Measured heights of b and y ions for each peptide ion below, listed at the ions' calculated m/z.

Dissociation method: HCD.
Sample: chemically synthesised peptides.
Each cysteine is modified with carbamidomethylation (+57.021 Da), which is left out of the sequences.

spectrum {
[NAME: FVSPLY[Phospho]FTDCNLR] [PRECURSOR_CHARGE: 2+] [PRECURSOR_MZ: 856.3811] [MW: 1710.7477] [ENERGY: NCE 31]
* [175.119 6] [y1]
* [247.144 14] [b2]
* [288.203 1] [y2]
* [334.176 4] [b3]
* [402.246 1] [y3]
* [562.277 13] [y4]
* [641.270 8] [y9^2+]
* [677.304 9] [y5]
* [689.797 100] [y10^2+]
* [733.313 26] [y11^2+]
* [778.351 17] [y6]
* [787.343 1] [b6]
* [925.420 33] [y7]
* [1168.449 33] [y8]
* [1281.533 11] [y9]
* [1378.586 15] [y10]
* [1465.618 11] [y11]
}

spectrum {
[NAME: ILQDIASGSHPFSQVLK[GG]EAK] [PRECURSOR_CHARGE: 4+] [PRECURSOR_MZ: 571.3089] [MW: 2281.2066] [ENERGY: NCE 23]
* [147.113 5] [y1]
* [218.150 6] [y2]
* [227.175 58] [b2]
* [347.193 5] [y3]
* [351.711 9] [y5^2+]
* [355.234 10] [b3]
* [470.261 8] [b4]
* [543.618 5] [y14^3+]
* [567.297 34] [y15^3+]
* [583.345 7] [b5]
* [589.330 30] [y4]
* [604.992 5] [y16^3+]
* [630.851 6] [y10^2+]
* [643.334 15] [y17^3+]
* [677.344 8] [b13^2+]
* [686.020 100] [y18^3+]
* [702.414 27] [y5]
* [723.715 23] [y19^3+]
* [741.373 19] [b14^2+]
* [742.896 5] [y12^2+]
* [771.407 16] [y13^2+]
* [790.907 14] [b15^2+]
* [801.483 8] [y6]
* [814.923 37] [y14^2+]
* [850.442 51] [y15^2+]
* [906.984 9] [y16^2+]
* [964.497 12] [y17^2+]
}

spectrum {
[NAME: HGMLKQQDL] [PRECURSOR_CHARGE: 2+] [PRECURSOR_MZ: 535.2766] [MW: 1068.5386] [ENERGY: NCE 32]
* [132.102 22] [y1]
* [195.088 100] [b2]
* [247.129 18] [y2]
* [326.128 57] [b3]
* [412.216 22] [b7^2+]
* [439.212 76] [b4]
* [469.729 76] [b8^2+]
* [567.307 22] [b5]
* [631.341 29] [y5]
* [695.366 33] [b6]
* [932.487 45] [y8]
}

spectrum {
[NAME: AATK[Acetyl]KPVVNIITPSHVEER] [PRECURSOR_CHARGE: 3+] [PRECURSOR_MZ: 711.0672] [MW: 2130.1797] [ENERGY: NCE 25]
* [304.162 5] [y2]
* [414.235 4] [b4]
* [427.212 51] [y7^2+]
* [476.285 42] [b9^2+]
* [477.736 43] [y8^2+]
* [532.827 68] [b10^2+]
* [534.278 6] [y9^2+]
* [589.369 12] [b11^2+]
* [639.893 27] [b12^2+]
* [647.841 4] [y11^2+]
* [795.436 33] [y14^2+]
* [837.519 6] [b8]
* [853.416 100] [y7]
* [859.483 22] [y15^2+]
* [914.520 5] [b17^2+]
* [944.536 5] [y16^2+]
* [951.562 27] [b9]
* [954.464 75] [y8]
* [1064.646 27] [b10]
* [1067.548 34] [y9]
* [1177.730 11] [b11]
}

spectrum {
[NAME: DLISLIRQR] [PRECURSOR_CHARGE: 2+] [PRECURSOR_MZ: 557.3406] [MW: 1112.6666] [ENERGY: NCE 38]
* [175.119 31] [y1]
* [229.118 55] [b2]
* [286.685 2] [y4^2+]
* [303.178 11] [y2]
* [342.202 10] [b3]
* [343.227 5] [y5^2+]
* [386.743 14] [y6^2+]
* [429.234 7] [b4]
* [443.285 24] [y7^2+]
* [459.279 4] [y3]
* [499.827 100] [y8^2+]
* [542.318 4] [b5]
* [572.363 6] [y4]
* [685.447 4] [y5]
* [772.479 18] [y6]
* [811.504 5] [b7]
* [885.563 5] [y7]
* [939.562 3] [b8]
}